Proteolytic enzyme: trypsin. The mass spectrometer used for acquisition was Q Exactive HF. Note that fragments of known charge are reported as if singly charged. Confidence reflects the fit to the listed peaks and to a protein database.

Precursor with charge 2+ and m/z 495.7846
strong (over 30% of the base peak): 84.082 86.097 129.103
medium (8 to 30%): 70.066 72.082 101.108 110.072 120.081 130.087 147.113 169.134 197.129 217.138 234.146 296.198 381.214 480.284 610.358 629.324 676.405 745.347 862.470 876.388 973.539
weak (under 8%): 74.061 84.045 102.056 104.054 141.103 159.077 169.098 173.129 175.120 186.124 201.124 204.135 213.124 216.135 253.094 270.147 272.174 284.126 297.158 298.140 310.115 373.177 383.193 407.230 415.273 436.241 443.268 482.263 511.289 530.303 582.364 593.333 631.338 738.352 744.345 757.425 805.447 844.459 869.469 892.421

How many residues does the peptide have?
Residues: 9.

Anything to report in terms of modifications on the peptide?
No, none to report.

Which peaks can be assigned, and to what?
70.066 is immonium P, 72.082 is immonium V, 84.045 is immonium E-H2O, 84.082 is immonium K-NH3, 101.108 is a(1), 102.056 is immonium E, 120.081 is immonium F, 129.103 is y(1)-H2O, 130.087 is y(1)-NH3, 147.113 is y(1), 169.098 is b(2)-NH3, 186.124 is b(2), 216.135 is y(2)-H2O, 234.146 is y(2), 284.126 is internal GEP, 296.198 is internal PVV, 297.158 is b(3)-H2O, 298.140 is b(3)-NH3, 381.214 is y(3), 383.193 is internal GEPV, 443.268 is internal PVVF, 480.284 is y(4), 511.289 is b(5), 530.303 is internal PVVFS, 582.364 is a(6), 593.333 is b(6)-NH3, 610.358 is b(6), 676.405 is y(6), 757.425 is b(7), 805.447 is y(7), 844.459 is b(8), 862.470 is y(8)

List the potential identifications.
1. KGEPVVFSK (confident, 99%)